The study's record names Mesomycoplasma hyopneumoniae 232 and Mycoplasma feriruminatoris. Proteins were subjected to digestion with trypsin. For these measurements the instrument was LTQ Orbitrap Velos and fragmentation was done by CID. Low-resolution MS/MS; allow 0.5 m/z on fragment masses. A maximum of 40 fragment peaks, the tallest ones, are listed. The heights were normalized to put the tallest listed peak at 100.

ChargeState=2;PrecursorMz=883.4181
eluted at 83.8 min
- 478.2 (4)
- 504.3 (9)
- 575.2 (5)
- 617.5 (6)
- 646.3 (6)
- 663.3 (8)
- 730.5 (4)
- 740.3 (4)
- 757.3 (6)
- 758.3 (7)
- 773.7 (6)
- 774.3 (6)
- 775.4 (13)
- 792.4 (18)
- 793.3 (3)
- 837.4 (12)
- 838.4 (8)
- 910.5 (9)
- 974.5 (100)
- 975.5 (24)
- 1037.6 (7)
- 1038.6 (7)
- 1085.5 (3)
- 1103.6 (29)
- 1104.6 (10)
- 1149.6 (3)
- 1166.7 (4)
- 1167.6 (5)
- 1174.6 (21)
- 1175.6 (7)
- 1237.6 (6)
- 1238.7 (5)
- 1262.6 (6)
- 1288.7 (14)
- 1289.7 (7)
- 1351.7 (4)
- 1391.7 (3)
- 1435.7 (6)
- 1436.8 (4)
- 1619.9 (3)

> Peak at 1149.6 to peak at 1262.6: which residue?
The spacing comes out at 113.0. That corresponds to leucine or isoleucine (L/I), residue mass 113.1.

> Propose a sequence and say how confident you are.
DSQFNAEPM[+15.9949]LIEDLK
Probability correct: 0.99
Lower-ranked matches: none in contention

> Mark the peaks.
ion	m/z
b4	478.2
y4	504.3
b5-NH3	575.2
y5	617.5
b6-NH3	646.3
b6	663.3
y6	730.5
b7-H2O	774.3
b7-NH3	775.4
b7	792.4
b7 isotope	793.3
y8	974.5
y8 isotope	975.5
y9-H2O	1085.5
y9	1103.6
y9 isotope	1104.6
b10	1149.6
y10	1174.6
y10 isotope	1175.6
b11	1262.6
y11	1288.7
y11 isotope	1289.7
b12	1391.7
y12	1435.7
y12 isotope	1436.8
b14	1619.9

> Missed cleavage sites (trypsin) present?
None present.

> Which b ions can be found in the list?
b4, b6, b7, b10, b11, b12 and b14.